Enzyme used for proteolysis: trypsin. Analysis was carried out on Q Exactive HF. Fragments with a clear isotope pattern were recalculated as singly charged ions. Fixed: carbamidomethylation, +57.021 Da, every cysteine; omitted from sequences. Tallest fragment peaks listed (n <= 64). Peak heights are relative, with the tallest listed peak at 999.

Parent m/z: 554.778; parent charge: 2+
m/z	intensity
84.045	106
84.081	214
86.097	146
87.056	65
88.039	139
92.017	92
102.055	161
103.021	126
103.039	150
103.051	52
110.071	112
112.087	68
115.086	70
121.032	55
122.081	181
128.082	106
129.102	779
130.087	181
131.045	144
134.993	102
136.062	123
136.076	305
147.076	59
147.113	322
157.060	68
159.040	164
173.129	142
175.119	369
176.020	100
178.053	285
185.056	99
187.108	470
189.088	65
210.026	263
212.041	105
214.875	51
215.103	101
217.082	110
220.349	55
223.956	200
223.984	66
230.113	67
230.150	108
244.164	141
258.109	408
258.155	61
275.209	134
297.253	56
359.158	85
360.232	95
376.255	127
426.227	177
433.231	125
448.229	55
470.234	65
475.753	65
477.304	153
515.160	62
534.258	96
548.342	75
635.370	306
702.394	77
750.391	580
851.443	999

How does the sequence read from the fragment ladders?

With m/z 554.778 and charge 2+, the precursor has a neutral mass of 1107.541 Da.

With water plus a proton (19.018) as the starting point, the y ladder from the C-terminus reads:
y1 147.113: +128.095 = K
y2 275.209: +128.096 = K
y3 376.255: +101.046 = T
y4 477.304: +101.049 = T
y5 548.342: +71.038 = A
y6 635.370: +87.028 = S
y7 750.391: +115.021 = D
y8 851.443: +101.052 = T
Last y -> MH+ (whole peptide): 257.11 = a gap that could be A + W, or E + Q

The b-ion series, read from the N-terminus, with a start of 1.007 (one proton):
b1 159.040: +158.033 = D with the terminal +43.01
b2 258.109: +99.069 = V
b3 359.158: +101.049 = T

Match = [Carbamyl]-DVTDSATTKK, mass (calc.) = 1107.541 Da.

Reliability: high
Fragment assignments: {"immonium K-NH3": 84.081, "immonium D": 88.039, "y(1)-H2O": 129.102, "y(1)-NH3": 130.087, "a(1)": 131.045, "y(1)": 147.113, "b(1)": 159.040, "a(2)": 230.113, "b(2)": 258.109, "y(2)": 275.209, "b(3)": 359.158, "y(3)": 376.255, "y(8)^2": 426.227, "y(9)^2": 475.753, "y(4)": 477.304, "y(5)": 548.342, "y(6)": 635.370, "y(7)": 750.391, "y(8)": 851.443}